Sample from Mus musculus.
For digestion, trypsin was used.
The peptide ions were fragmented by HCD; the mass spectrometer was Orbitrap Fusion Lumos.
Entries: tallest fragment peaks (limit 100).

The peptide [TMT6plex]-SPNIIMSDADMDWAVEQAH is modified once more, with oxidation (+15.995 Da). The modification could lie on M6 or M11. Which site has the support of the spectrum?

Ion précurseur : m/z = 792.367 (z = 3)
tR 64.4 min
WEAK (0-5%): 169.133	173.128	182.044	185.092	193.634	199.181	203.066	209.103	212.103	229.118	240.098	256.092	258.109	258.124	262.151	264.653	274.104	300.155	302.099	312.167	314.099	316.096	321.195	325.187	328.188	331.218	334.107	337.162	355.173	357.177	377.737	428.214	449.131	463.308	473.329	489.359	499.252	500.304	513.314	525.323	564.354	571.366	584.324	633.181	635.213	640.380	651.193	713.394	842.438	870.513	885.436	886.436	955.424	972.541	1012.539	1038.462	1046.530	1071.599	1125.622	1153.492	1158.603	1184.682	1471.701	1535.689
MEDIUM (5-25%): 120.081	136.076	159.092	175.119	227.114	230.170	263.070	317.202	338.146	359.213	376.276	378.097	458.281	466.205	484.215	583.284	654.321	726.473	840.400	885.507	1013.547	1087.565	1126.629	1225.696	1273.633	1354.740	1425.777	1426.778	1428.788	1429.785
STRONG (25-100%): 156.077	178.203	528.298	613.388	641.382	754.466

Modification site M11, peptide [TMT6plex]-SPNIIMSDADM[Oxidation]DWAVEQAH. Judged by b6 at 885.507, b8 at 1087.565 and b10 at 1273.633, the fit is to M11 and not to M6.

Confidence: 0.99
Peak identities:
| m/z | ion |
|---|---|
| 156.08 | y1 |
| 227.11 | y2 |
| 355.17 | y3 |
| 484.22 | y4 |
| 583.28 | y5 |
| 654.32 | y6 |
| 840.40 | y7 |
| 955.42 | y8 |
| 317.20 | b1 |
| 528.30 | b3 |
| 641.38 | b4 |
| 754.47 | b5 |
| 885.51 | b6 |
| 972.54 | b7 |
| 1087.57 | b8 |
| 1158.60 | b9 |
| 1273.63 | b10 |
| 1535.69 | b12 |
| 209.10 | y2-H2O |
| 337.16 | y3-H2O |
| 338.15 | y3-NH3 |
| 466.21 | y4-H2O |
| 1038.46 | y9-CH4SO |
| 1153.49 | y10-CH4SO |
| 1471.70 | b12-CH4SO |
| 500.30 | a3 |
| 613.39 | a4 |
| 726.47 | a5 |
| 203.07 | internal SD |
| 212.10 | internal PN |
| 229.12 | internal VE |
| 240.10 | internal EQ-H2O |
| 256.09 | internal SDA-H2O |
| 258.11 | internal EQ |
| 258.12 | internal WA |
| 263.07 | internal DM[Oxidation] |
| 274.10 | internal SDA |
| 300.16 | internal AVE |
| 302.10 | internal DAD |
| 316.10 | internal MSD-H2O |
| 325.19 | internal PNI |
| 334.11 | internal MSD |
| 357.18 | internal VEQ |
| 378.10 | internal DM[Oxidation]D |
| 428.21 | internal AVEQ |
| 449.13 | internal DADM[Oxidation] |
| 159.09 | imm W |
| 230.17 | tag ion |